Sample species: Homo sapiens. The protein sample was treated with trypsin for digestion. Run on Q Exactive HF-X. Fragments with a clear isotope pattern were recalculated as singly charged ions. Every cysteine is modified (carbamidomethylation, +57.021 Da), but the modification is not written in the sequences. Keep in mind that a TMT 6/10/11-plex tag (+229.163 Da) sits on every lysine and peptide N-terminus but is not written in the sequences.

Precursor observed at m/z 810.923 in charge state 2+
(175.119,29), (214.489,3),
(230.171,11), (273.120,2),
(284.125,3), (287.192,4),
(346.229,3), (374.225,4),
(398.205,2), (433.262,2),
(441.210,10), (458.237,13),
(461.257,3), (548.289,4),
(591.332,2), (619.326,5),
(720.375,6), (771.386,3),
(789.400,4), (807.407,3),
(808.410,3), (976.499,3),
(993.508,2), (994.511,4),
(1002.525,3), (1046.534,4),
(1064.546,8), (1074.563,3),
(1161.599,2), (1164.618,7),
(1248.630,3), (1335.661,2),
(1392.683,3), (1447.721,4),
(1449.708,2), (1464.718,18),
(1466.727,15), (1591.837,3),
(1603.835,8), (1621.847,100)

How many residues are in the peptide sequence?
Residues: 15.

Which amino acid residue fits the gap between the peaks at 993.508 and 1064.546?
The gap equals 71.038 and corresponds to alanine (A), which has a residue mass of 71.037.

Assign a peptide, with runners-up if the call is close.
GSSSATSVSAVPADR
Match confidence: very strong, 99%

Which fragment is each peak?
175.119 is y1, 458.237 is y4, 1002.525 is y10, 287.192 is b1, 374.225 is b2, 461.257 is b3, 548.289 is b4, 619.326 is b5, 720.375 is b6, 807.407 is b7, 993.508 is b9, 1064.546 is b10, 273.120 is y2-NH3, 441.210 is y4-NH3, 789.400 is b7-H2O, 1046.534 is b10-H2O, 346.229 is a2, 433.262 is a3, 591.332 is a5, 284.125 is int PAD, 230.171 is tag ion